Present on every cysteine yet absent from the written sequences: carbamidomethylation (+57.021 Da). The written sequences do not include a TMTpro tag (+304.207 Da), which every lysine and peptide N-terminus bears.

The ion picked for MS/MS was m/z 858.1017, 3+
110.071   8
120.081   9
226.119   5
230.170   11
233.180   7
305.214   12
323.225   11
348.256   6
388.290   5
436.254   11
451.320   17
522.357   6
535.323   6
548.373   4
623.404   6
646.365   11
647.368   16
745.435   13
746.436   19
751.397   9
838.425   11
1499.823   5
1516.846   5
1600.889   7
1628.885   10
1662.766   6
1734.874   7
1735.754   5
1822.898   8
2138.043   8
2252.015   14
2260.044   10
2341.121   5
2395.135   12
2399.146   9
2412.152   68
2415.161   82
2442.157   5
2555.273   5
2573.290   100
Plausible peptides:
#1 MVSESPQMNEFETLTAK plus a sodium ion in place of a proton (+21.982 Da), site not determined	0.90
Neutral mass: 2571.283 Da
Peak assignments:
- y1, 451.320
- y2, 522.357
- y3, 623.404
- y12, 1734.874
- b1, 436.254
- b2, 535.323
- b4, 751.397
- b5, 838.425
- b12, 1735.754
- imm(F), 120.081
- whole tag, 305.214

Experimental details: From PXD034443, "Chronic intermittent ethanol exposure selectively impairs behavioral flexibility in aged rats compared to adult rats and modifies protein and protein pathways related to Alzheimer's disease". Sample origin: Rattus norvegicus. The sample: material: hippocampus; time: aged (70 weeks old at start); tmt mix: ethanol gavage and water gavage rats; fraction: 23. The protease used was trypsin. The spectra were recorded on Q Exactive HF.